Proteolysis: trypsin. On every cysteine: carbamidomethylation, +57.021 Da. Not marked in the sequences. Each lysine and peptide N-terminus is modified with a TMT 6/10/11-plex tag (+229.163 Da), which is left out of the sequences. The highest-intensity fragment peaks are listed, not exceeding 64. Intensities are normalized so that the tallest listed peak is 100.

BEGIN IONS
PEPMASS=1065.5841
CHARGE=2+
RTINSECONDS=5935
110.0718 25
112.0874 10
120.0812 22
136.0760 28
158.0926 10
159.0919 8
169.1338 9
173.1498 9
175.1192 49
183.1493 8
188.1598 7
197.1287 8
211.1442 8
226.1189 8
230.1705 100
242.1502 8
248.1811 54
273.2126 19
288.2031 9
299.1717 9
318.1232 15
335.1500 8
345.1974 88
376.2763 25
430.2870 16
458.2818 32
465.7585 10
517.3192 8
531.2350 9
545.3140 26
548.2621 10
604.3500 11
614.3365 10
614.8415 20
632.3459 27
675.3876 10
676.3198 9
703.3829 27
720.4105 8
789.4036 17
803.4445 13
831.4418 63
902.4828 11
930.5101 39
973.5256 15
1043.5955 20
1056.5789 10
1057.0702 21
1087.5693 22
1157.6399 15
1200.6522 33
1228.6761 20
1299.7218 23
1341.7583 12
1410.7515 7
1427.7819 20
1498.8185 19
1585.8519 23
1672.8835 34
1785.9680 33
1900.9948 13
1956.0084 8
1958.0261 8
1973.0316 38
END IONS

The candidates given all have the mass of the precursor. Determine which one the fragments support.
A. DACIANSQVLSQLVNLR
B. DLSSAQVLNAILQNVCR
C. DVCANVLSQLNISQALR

Option: B; peptide: DLSSAQVLNAILQNVCR. Matched b and y ions: 5 for A, 26 for B and 6 for C.

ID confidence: confident
Explained peaks:
112.09,immonium R-NH3
158.09,y1-NH3
175.12,y1
230.17,cleaved tag
242.15,int. LQ
299.17,int. AQV
318.12,y2-NH3
335.15,y2
345.20,b1
430.29,a2
458.28,b2
517.32,a3
531.24,y4-NH3
545.31,b3
548.26,y4
604.35,a4
614.34,b4-H2O
632.35,b4
675.39,a5
676.32,y5
703.38,b5
789.40,y6
803.44,a6
831.44,b6
902.48,y7
930.51,b7
973.53,y8
1043.60,b8
1056.58,precursor-H2O++
1057.07,precursor-NH3++
1087.57,y9
1157.64,b9
1200.65,y10
1228.68,b10
1299.72,y11
1341.76,b11
1410.75,y12-NH3
1427.78,y12
1498.82,y13
1585.85,y14
1672.88,y15
1785.97,y16